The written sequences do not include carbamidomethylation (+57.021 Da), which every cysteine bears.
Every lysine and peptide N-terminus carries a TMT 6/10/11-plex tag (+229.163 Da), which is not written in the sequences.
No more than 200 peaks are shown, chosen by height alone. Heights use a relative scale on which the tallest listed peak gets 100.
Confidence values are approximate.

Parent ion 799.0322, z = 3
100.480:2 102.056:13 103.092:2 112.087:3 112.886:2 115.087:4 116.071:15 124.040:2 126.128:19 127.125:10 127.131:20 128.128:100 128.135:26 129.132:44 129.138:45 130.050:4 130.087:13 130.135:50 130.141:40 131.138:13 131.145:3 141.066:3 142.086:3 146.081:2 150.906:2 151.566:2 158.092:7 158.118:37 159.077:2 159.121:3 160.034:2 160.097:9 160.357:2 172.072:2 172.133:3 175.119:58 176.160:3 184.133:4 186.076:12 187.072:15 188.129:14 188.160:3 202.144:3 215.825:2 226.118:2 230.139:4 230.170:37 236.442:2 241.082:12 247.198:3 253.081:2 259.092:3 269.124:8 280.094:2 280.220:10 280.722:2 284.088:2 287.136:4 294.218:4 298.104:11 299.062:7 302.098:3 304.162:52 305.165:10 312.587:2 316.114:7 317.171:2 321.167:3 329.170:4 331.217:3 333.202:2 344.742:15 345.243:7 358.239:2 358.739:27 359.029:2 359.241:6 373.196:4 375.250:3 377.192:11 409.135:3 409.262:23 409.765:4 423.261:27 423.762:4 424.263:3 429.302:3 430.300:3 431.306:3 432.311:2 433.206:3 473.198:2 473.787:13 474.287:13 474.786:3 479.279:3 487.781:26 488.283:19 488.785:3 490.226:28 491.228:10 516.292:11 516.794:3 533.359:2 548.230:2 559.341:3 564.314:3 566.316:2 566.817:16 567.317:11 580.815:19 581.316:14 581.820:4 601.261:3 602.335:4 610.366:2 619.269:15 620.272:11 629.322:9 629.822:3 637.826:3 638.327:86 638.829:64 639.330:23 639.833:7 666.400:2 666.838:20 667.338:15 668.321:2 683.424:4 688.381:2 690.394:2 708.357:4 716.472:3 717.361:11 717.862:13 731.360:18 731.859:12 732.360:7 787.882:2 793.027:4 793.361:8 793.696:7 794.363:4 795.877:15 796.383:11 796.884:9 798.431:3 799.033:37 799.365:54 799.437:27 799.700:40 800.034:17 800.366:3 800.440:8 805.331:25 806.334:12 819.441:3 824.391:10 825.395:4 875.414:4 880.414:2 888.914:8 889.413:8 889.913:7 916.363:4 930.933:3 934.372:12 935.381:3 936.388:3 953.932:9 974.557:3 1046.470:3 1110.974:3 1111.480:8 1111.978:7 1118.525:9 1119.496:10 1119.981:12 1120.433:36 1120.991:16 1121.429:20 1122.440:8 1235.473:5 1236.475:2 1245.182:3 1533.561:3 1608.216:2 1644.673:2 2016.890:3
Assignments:
* 175.119 = y(1)
* 304.162 = y(2)
* 433.206 = y(3)
* 490.226 = y(4)
* 619.269 = y(5)
* 805.331 = y(7)
* 934.372 = y(8)
* 1120.433 = y(10)
* 1235.473 = y(11)
* 294.218 = b(1)(2+)
* 716.472 = b(2)
* 358.739 = b(2)(2+)
* 423.261 = b(3)(2+)
* 974.557 = b(4)
* 487.781 = b(4)(2+)
* 516.292 = b(5)(2+)
* 580.815 = b(6)(2+)
* 638.327 = b(7)(2+)
* 666.838 = b(8)(2+)
* 731.360 = b(9)(2+)
* 795.877 = b(10)(2+)
* 824.391 = b(11)(2+)
* 888.914 = b(12)(2+)
* 1046.470 = b(15)(2+)
* 158.092 = y(1)-NH3
* 287.136 = y(2)-NH3
* 473.198 = y(4)-NH3
* 601.261 = y(5)-H2O
* 916.363 = y(8)-H2O
* 629.322 = b(7)-H2O(2+)
* 793.027 = parent-H2O(3+)
* 793.361 = parent-NH3(3+)
* 799.033 = parent(3+)
* 159.077 = internal-EG-CO
* 187.072 = internal-EG
* 241.082 = internal-EE-H2O
* 259.092 = internal-EE
* 284.088 = internal-GED-H2O
* 298.104 = internal-EEG-H2O
* 302.098 = internal-GED
* 316.114 = internal-EEG
* 102.056 = immonium E
* 112.087 = immonium R-NH3
* 230.170 = whole tag
* 126.128 = tag reporter
* 127.125 = tag reporter
* 127.131 = tag reporter
* 128.128 = tag reporter
* 128.135 = tag reporter
* 129.132 = tag reporter
* 129.138 = tag reporter
* 130.135 = tag reporter
* 130.141 = tag reporter
* 131.138 = tag reporter
* 131.145 = tag reporter
* 305.165 = y(2)+i
* 359.241 = b(2)(2+)+i
* 423.762 = b(3)(2+)+i
* 424.263 = b(3)(2+)+2i
* 488.283 = b(4)(2+)+i
* 488.785 = b(4)(2+)+2i
* 491.228 = y(4)+i
* 516.794 = b(5)(2+)+i
* 581.316 = b(6)(2+)+i
* 581.820 = b(6)(2+)+2i
* 620.272 = y(5)+i
* 629.822 = b(7)-H2O(2+)+i
* 638.829 = b(7)(2+)+i
* 639.330 = b(7)(2+)+2i
* 639.833 = b(7)(2+)+3i
* 667.338 = b(8)(2+)+i
* 731.859 = b(9)(2+)+i
* 732.360 = b(9)(2+)+2i
* 793.696 = parent-NH3(3+)+i
* 796.383 = b(10)(2+)+i
* 796.884 = b(10)(2+)+2i
* 799.365 = parent(3+)+i
* 799.700 = parent(3+)+2i
* 800.034 = parent(3+)+3i
* 806.334 = y(7)+i
* 889.413 = b(12)(2+)+i
* 889.913 = b(12)(2+)+2i
* 935.381 = y(8)+i
* 936.388 = y(8)+2i
* 1121.429 = y(10)+i
* 1122.440 = y(10)+2i
* 1236.475 = y(11)+i
Suggested sequence: KEEEGEDGEEGEEGEER (0.99)
Modified residues: only the fixed ones; Molecular formula: C90[13C]8H153N23[15N]2O44; Calculated mass: 2394.0712 Da; Precursor error: +1.5 ppm; Matched intensity: 72%; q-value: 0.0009; Protein: SH3 domain-binding glutamic acid-rich protein (Sh3bgr, Q9WUZ7); Observed mass: 2394.075 Da; Stretches of unproven order: none

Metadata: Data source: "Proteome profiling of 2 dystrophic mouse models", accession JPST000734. Sample species: Mus musculus. Sample details: strain: C57BL/6 background; material: tibialis anterior muscle; health: mixed: healthy and Duchenne muscular dystrophy models; multiplexed genotypes: wild type, mdx, mdx52 (3 mice each); fraction: IEF fraction 08. Proteolysis was carried out with trypsin. Setup: Q Exactive, HCD.